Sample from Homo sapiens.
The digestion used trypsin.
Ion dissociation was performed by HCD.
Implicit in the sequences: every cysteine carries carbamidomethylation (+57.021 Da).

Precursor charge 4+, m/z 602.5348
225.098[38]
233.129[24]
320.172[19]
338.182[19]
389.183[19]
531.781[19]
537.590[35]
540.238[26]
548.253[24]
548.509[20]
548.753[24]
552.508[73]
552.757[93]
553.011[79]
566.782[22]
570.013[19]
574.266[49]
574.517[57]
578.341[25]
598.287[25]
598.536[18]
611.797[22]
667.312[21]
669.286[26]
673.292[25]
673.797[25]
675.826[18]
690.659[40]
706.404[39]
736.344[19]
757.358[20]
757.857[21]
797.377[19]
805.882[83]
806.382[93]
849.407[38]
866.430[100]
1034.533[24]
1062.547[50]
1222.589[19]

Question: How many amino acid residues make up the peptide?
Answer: It contains 19 residues.

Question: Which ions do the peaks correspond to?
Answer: {"y6": 866.43, "y12++ iso1": 806.38, "y17++++ iso1": 552.76, "y12++": 805.88, "y17++++ iso2": 553.01, "y17++++": 552.51, "y18++++ iso1": 574.52, "y8": 1062.55, "y18++++": 574.27, "y16+++": 690.66, "y5": 706.40, "y6-NH3": 849.41, "internal-SH": 225.10, "y12+++": 537.59, "b6": 669.29, "b5": 540.24, "b11++ iso1": 673.80, "y4": 578.34, "prec-NH3++++": 598.29, "b11++": 673.29, "y9++": 611.80, "y11++ iso1": 757.86, "y10-NH3++": 667.31, "y11++": 757.36, "b7": 797.38, "internal-PYQ": 389.18, "y8++": 531.78, "y9": 1222.59, "b3": 338.18, "b3-H2O": 320.17, "y17+++": 736.34, "prec-NH3++++ iso1": 598.54, "y10++": 675.83}

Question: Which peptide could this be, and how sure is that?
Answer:
1. LSHSDEKPYQCPVCQQRFK, very likely, 90%